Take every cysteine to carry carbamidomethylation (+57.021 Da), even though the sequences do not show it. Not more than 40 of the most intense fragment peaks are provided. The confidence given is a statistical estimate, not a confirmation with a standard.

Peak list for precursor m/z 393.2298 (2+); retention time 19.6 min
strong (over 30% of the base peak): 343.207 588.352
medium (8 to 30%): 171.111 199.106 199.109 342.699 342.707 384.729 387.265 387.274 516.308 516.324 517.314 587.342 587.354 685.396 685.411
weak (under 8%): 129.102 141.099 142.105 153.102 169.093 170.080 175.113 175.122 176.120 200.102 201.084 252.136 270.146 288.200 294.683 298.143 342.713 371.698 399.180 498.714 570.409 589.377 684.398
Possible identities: {"TPAELVR": 0.55, "TPAEVLR": 0.30}
Another sequence also explains some of the peaks.
Annotated peaks, assuming the first: 587.35 [y5], 171.11 [a2], 342.71 [y6 2+], 516.31 [y4], 199.11 [b2], 384.73 [prec-NH3 2+], 387.27 [y3], 175.12 [y1], 684.40 [y6], 298.14 [PAE internal], 270.15 [b3], 252.14 [b3-H2O], 399.18 [b4]

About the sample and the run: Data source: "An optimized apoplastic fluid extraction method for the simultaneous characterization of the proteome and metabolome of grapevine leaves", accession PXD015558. Sample from Vitis vinifera. Cleavage enzyme: trypsin. Acquisition instrument: TripleTOF 6600.